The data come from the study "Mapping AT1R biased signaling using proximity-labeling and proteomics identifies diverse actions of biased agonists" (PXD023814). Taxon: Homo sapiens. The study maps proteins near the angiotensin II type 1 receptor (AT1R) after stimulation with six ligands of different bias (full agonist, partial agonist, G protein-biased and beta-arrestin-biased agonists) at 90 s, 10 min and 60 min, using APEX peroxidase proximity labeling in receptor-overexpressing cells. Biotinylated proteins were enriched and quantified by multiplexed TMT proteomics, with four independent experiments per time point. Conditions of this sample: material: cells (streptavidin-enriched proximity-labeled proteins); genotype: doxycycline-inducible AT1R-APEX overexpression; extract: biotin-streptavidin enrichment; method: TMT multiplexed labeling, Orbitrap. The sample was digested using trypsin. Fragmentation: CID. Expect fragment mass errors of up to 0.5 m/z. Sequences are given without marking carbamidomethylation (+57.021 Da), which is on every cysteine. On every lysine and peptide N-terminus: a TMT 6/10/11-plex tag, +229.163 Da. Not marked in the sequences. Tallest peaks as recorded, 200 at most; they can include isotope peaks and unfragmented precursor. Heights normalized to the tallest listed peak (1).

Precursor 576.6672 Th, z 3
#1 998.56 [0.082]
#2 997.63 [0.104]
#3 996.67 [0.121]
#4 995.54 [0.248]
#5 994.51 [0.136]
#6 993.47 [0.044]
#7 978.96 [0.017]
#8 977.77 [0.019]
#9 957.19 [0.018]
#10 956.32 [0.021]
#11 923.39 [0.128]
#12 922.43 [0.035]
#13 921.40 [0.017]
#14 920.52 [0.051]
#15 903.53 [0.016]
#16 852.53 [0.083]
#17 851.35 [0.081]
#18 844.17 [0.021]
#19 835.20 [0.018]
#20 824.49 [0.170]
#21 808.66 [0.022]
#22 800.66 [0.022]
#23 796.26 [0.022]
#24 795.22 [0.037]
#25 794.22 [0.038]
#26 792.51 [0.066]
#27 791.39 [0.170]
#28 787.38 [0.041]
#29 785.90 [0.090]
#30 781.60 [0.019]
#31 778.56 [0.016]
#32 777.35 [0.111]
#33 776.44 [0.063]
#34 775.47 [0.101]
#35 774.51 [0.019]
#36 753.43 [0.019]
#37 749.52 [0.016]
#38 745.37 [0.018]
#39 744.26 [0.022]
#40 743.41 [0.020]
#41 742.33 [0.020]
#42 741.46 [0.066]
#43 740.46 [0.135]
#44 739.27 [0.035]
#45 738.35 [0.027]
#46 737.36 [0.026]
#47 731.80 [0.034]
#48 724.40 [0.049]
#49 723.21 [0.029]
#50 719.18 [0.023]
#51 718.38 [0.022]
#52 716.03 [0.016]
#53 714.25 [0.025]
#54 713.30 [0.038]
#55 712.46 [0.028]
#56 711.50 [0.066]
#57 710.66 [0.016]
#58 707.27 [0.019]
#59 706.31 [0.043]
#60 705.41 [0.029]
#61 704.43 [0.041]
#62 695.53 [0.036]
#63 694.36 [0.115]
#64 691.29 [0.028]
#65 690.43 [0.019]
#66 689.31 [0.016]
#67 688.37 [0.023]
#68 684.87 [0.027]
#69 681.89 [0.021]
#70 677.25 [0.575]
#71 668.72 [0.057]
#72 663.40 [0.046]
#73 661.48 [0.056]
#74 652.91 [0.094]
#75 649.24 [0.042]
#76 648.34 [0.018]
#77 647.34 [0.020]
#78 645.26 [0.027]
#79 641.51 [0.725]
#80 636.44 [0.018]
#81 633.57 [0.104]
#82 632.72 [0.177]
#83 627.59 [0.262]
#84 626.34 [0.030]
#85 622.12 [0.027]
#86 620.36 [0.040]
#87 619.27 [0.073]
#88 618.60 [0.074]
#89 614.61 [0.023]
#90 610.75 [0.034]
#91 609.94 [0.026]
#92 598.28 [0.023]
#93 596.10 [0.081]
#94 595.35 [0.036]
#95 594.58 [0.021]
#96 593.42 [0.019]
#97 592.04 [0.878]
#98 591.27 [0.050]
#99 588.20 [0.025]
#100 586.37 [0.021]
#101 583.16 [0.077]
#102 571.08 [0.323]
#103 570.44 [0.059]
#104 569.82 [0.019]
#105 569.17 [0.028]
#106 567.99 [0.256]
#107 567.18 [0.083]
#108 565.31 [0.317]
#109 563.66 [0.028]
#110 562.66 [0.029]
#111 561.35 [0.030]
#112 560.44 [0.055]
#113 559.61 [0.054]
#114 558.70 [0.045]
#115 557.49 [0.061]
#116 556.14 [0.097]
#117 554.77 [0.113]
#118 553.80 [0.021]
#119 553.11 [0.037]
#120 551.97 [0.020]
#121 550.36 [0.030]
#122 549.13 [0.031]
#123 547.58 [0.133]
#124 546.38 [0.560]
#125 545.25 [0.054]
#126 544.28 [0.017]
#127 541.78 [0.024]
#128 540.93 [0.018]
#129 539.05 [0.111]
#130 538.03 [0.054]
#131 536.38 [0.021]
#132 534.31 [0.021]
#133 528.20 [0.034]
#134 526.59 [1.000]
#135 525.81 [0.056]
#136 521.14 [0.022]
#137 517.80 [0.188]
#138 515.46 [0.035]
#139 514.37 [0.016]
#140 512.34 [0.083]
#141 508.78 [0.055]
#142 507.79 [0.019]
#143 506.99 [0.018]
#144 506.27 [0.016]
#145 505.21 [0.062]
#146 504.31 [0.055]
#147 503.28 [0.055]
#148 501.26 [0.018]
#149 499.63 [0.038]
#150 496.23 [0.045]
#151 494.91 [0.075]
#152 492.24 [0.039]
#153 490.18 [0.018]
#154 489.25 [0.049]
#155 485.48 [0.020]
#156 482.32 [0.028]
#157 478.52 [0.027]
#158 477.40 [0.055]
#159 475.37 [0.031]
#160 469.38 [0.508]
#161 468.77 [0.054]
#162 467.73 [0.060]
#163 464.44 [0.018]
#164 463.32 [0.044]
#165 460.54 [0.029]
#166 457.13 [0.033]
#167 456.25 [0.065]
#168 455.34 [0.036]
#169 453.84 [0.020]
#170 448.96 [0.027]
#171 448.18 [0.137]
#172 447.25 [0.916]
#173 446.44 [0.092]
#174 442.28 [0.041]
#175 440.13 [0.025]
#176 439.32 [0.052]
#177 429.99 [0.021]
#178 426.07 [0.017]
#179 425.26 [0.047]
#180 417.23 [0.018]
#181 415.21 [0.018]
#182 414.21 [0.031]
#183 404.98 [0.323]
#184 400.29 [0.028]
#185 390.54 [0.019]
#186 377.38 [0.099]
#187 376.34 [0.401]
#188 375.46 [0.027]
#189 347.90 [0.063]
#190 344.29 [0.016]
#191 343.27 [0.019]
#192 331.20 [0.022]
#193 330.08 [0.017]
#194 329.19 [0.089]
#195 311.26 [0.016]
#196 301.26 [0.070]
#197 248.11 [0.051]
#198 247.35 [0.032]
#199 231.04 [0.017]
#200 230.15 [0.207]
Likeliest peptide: LLTHNENMVAK, probability 0.99
Elemental formula: C70[13C]8H132N18[15N]2O21S; Precursor error: -0.5 ppm; Matched intensity: 41%; Taxon: Homo sapiens
Annotated peaks:
- y1, 376.34
- y1 13C, 377.38
- b5++, 404.98
- y2, 447.25
- y2 13C, 448.18
- b2, 456.25
- b6++, 469.38
- b7++, 526.59
- y3, 546.38
- b8++, 592.04
- b9++, 641.51
- y4, 677.25
- b4, 694.36
- b4 13C, 695.53
- y5, 791.39
- y5 13C, 792.51